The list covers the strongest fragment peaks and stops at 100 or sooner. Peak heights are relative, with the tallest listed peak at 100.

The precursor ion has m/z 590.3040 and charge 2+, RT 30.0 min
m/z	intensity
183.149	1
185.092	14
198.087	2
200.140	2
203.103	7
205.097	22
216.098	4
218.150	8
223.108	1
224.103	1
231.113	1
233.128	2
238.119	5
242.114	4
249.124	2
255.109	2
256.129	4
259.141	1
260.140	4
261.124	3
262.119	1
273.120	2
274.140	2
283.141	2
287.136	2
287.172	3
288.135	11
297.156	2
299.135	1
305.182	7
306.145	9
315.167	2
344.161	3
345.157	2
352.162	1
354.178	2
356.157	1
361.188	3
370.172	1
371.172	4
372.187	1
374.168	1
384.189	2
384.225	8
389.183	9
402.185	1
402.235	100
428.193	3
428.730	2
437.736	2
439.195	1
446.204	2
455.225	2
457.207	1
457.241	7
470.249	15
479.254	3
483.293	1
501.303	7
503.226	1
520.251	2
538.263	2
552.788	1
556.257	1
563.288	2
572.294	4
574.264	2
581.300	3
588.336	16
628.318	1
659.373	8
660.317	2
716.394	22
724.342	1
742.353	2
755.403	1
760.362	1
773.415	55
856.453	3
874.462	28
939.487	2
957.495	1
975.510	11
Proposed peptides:
- GFTTGGASVPSAK [0.99]
Formula: C51H82N14O18
Calculated monoisotopic mass: 1178.5932 Da
Bond coverage: 10 of 12
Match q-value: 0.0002
Protein: Ferrous iron transport protein B (feoB-1, Q8KBP3)
Location: 179-191
Observed mass: 1178.593 Da
Order taken from the database: G1-F2, A12-K13
Identified fragments: 218.150 [y2+]; 305.182 [y3+]; 402.235 [y4+]; 501.303 [y5+]; 588.336 [y6+]; 659.373 [y7+]; 716.394 [y8+]; 773.415 [y9+]; 874.462 [y10+]; 437.736 [y10++]; 975.510 [y11+]; 205.097 [b2+]; 306.145 [b3+]; 200.140 [y2-H2O+]; 287.172 [y3-H2O+]; 384.225 [y4-H2O+]; 483.293 [y5-H2O+]; 755.403 [y9-H2O+]; 856.453 [y10-H2O+]; 428.730 [y10-H2O++]; 957.495 [y11-H2O+]; 479.254 [y11-H2O++]; 552.788 [y12-H2O++]; 288.135 [b3-H2O+]; 389.183 [b4-H2O+]; 446.204 [b5-H2O+]; 503.226 [b6-H2O+]; 574.264 [b7-H2O+]; 760.362 [b9-H2O+]; 581.300 [parent-H2O++]; 185.092 [int. PS]; 198.087 [int. TGG-H2O]; 203.103 [int. TT]; 216.098 [int. TGG]; 231.113 [int. FT-H2O]; 238.119 [int. PSA-H2O]; 249.124 [int. FT]; 256.129 [int. PSA]; 273.120 [int. GGAS]; 287.136 [int. TGGA]; 315.167 [int. GASV]

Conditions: Organism of origin: Chlorobaculum tepidum TLS. Lysis in S-TRAP buffer, TCEP/IAA, S-TRAP digestion, C18 desalting; nanoLC (C18, 45 min gradient for globules, 180 min for cells) on Orbitrap Fusion Lumos, DDA, HCD. Sample conditions: material: extracellular sulfur globules; time: 20 hours post incubation. The digestion used trypsin. Fragmentation = HCD.